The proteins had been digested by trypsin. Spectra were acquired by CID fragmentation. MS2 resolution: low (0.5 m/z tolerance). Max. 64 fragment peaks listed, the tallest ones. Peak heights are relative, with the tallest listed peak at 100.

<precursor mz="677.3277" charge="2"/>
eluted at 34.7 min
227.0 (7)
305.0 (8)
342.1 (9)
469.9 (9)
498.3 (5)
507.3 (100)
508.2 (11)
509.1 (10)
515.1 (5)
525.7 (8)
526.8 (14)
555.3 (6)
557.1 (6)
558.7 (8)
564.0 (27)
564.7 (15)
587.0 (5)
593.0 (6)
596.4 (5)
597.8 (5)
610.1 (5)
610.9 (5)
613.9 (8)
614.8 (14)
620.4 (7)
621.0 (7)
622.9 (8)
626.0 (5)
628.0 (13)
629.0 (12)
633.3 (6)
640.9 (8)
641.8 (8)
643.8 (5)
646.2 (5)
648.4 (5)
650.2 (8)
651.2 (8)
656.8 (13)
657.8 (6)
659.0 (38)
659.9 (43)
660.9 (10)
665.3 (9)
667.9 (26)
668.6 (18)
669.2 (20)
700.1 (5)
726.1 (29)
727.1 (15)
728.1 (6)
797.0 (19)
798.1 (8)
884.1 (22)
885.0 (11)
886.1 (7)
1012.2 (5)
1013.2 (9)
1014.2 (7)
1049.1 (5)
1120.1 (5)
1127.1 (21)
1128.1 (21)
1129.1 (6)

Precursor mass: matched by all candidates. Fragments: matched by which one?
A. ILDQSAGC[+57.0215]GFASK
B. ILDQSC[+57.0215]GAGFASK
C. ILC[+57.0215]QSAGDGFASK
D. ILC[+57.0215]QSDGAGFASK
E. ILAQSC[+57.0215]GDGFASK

A
The matched b and y ions number 17 for A, 14 for B, 9 for C, 9 for D and 8 for E.

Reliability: firm, 99%
Matched peaks:
  227.0 b2
  305.0 y3
  342.1 b3
  469.9 b4
  557.1 b5
  564.0 y11++
  610.1 b6-H2O
  610.9 b6-NH3
  628.0 b6
  669.2 y6
  726.1 y7
  727.1 y7 iso1
  797.0 y8
  798.1 y8 iso1
  884.1 y9
  885.0 y9 iso1
  1012.2 y10
  1049.1 b10
  1120.1 b11
  1127.1 y11